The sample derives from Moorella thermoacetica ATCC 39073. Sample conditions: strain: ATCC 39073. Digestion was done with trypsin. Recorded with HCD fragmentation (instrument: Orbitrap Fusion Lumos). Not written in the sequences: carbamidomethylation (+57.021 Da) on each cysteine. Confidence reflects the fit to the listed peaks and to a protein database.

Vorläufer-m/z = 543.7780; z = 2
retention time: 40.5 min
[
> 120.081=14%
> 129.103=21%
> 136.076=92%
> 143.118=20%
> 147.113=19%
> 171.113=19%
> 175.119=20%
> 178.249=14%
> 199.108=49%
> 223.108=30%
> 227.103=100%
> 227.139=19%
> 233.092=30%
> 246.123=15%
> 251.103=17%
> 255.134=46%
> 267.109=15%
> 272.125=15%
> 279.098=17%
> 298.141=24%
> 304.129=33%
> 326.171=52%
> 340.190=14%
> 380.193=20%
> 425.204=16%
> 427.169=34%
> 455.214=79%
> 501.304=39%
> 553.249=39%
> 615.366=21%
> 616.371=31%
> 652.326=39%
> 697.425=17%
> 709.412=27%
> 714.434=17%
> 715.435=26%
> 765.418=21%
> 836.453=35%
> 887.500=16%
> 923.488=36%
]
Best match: YSALVGAYDK
Certainty: almost certain, 99%
Other possibilities: n/a
Mods: none | Elemental formula: C50H75N11O16 | Measured neutral mass: 1085.541 Da | Order not shown by the fragments: V5-A7, Y8-D9
Fragment assignments:
[
> 120.081=14% <unknown>
> 129.103=21% <y1-H2O>
> 136.076=92% <imm. Y>
> 143.118=20% <unknown>
> 147.113=19% <y1>
> 171.113=19% <unknown>
> 175.119=20% <unknown>
> 178.249=14% <unknown>
> 199.108=49% <unknown>
> 223.108=30% <a2>
> 227.103=100% <unknown>
> 227.139=19% <unknown>
> 233.092=30% <b2-H2O>
> 246.123=15% <unknown>
> 251.103=17% <b2>
> 255.134=46% <unknown>
> 267.109=15% <unknown>
> 272.125=15% <unknown>
> 279.098=17% <unknown>
> 298.141=24% <unknown>
> 304.129=33% <b3-H2O>
> 326.171=52% <unknown>
> 340.190=14% <unknown>
> 380.193=20% <unknown>
> 425.204=16% <y3>
> 427.169=34% <unknown>
> 455.214=79% <unknown>
> 501.304=39% <unknown>
> 553.249=39% <unknown>
> 615.366=21% <unknown>
> 616.371=31% <unknown>
> 652.326=39% <y6>
> 697.425=17% <unknown>
> 709.412=27% <unknown>
> 714.434=17% <unknown>
> 715.435=26% <unknown>
> 765.418=21% <y7>
> 836.453=35% <y8>
> 887.500=16% <unknown>
> 923.488=36% <y9>
]